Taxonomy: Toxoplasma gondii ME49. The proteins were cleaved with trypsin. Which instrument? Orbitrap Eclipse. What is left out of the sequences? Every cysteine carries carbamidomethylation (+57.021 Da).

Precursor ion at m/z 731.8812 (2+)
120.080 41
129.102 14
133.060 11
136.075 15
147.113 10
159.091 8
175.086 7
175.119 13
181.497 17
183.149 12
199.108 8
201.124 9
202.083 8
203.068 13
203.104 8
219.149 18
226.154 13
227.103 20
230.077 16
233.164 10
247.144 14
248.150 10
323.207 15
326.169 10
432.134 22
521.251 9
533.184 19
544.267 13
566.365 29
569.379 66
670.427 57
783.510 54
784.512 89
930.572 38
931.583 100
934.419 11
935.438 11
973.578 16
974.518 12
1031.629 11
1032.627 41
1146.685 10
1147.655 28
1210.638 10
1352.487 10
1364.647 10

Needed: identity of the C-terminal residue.
R = arginine.

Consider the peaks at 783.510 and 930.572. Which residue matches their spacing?
Here the gap is 147.062, a match for phenylalanine (F) with its residue mass of 147.068.

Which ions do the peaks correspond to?
569.38 y5 | 670.43 y6 | 783.51 y7 | 120.08 F immonium | 930.57 y8 | 432.13 b4 | 533.18 b5 | 203.07 b2 | 175.12 y1 | 1031.63 y9

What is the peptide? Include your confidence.
SDNDTFLTPALLR
Probability: 99%